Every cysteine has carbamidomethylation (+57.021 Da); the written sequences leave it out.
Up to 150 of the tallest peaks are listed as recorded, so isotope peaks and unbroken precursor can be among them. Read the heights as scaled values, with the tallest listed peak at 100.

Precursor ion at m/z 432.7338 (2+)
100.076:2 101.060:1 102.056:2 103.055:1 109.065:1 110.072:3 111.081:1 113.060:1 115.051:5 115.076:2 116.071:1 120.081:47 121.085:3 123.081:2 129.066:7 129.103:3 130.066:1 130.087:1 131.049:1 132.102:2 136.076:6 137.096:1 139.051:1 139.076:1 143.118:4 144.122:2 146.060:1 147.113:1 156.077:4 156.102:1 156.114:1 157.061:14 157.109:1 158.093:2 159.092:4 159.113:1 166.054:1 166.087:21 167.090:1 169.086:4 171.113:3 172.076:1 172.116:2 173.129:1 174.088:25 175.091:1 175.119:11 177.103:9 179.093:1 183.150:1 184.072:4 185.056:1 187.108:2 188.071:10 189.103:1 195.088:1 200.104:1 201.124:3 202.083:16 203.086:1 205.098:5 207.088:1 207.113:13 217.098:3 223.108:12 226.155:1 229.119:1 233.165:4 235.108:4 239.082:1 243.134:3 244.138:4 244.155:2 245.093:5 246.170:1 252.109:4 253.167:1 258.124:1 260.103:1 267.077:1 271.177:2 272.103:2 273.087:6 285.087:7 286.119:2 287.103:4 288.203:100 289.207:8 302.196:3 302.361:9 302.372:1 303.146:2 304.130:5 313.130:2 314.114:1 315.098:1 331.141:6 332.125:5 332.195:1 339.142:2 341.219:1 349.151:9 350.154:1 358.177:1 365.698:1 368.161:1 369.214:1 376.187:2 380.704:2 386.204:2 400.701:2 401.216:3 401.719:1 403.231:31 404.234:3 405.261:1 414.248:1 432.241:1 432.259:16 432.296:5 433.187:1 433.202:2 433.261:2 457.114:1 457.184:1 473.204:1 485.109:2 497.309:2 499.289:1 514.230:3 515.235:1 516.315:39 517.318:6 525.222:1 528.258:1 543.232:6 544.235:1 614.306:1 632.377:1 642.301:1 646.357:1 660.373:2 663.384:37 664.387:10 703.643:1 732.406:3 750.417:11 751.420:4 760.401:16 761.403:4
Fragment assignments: 175.119 y1 +R | 288.203 y2 +L | 403.231 y3 +D | 516.315 y4 +I | 663.384 y5 +F | 332.195 y5 2+ | 750.417 y6 +S | 202.083 b2 +NS | 349.151 b3 +F | 157.109 y1-H2O | 158.093 y1-NH3 | 271.177 y2-NH3 | 386.204 y3-NH3 | 499.289 y4-NH3 | 646.357 y5-NH3 | 732.406 y6-H2O | 184.072 b2-H2O | 185.056 b2-NH3 | 331.141 b3-H2O | 332.125 b3-NH3 | 174.088 a2 | 201.124 internal ID-CO | 207.113 internal SF-CO | 217.098 internal SF-H2O | 229.119 internal ID | 235.108 internal SF | 376.187 internal FID | 120.081 F immonium | 121.085 F immonium M+1 | 175.091 a2 M+1 | 203.086 b2 M+1 | 289.207 y2 M+1 | 350.154 b3 M+1 | 404.234 y3 M+1 | 517.318 y4 M+1 | 664.387 y5 M+1 | 751.420 y6 M+1
Hits:
1. NSFIDLR | 99%
Modified residues: none
Formula: C38H61N11O12
Error: +3.4 ppm
Share of listed intensity explained: 57%
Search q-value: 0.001
Neutral mass: 863.453 Da
Order not fixed by the main ion series: none

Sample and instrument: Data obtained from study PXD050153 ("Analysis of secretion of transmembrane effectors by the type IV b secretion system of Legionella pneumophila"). Sample organism: Legionella pneumophila. Proteolytic enzyme: trypsin. Acquired on Q Exactive with HCD.